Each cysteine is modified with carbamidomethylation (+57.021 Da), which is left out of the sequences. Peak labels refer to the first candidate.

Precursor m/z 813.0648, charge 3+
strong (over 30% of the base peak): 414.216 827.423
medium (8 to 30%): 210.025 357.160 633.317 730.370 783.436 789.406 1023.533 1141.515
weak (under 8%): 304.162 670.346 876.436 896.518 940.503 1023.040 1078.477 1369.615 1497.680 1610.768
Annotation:
| m/z | ion |
|---|---|
| 633.317 | y6 |
| 730.370 | y7 |
| 827.423 | y8 |
| 414.216 | y8++ |
| 940.503 | y9 |
| 1141.515 | b11 |
| 1369.615 | b13 |
| 1497.680 | b14 |
| 1610.768 | b15 |
| 357.160 | internal-PMQ |
What it could be:
1. GSDYLQAHPTAPMQLPPDASNVK (confidence 0.90)
Modified residues: none
Formula: C106H165N29O35S
Monoisotopic mass: 2436.1744 Da
Mass error: -0.7 ppm
Intensity explained: 77%
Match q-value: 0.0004
Protein match: Lipoprotein (PP_1238, Q88NH1)
Protein positions: 34-56
Observed mass: 2436.173 Da
Residues whose order the peaks leave open: G1-A11, P12-M13, D18-K23

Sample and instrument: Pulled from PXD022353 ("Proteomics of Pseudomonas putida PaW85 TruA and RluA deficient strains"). The origin of the sample is Pseudomonas putida KT2440. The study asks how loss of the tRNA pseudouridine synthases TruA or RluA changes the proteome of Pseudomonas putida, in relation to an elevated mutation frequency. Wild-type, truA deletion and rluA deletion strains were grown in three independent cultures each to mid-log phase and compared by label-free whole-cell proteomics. Recorded for this sample: strain: PaW85 (KT2440 isogenic); material: whole cells; genotype: truA deletion; medium: M9 glucose + casamino acids; time: mid-log phase. Digested with trypsin. Acquired on LTQ Orbitrap XL.